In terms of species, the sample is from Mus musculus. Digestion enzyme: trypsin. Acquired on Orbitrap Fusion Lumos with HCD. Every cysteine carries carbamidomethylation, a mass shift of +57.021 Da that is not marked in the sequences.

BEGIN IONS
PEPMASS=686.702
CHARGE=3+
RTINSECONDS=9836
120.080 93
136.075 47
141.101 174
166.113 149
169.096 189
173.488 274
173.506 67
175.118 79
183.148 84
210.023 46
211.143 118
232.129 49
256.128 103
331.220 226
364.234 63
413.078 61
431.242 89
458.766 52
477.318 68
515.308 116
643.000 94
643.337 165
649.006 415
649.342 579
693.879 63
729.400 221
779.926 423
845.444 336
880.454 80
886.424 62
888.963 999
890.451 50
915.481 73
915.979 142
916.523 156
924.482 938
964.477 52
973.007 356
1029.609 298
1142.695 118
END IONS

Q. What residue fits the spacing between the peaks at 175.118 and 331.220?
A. With a residue mass of 156.101, arginine (R) matches the gap of 156.102.

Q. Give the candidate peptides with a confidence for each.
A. IPASMTAEELTLEILDRR
Est. probability: 99%

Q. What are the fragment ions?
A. 141.101 [internal-PA-CO] | 166.113 [y2++] | 169.096 [internal-PA] | 175.118 [y1] | 183.148 [a2] | 211.143 [b2] | 256.128 [internal-PAS] | 331.220 [y2] | 649.006 [y17+++] | 649.342 [y17+++ M+1] | 693.879 [y11++] | 729.400 [y12++] | 779.926 [y13++] | 845.444 [y14++] | 880.454 [y15-NH3++] | 888.963 [y15++] | 915.481 [y16-H2O++] | 915.979 [y16-H2O++ M+1] | 924.482 [y16++] | 973.007 [y17++]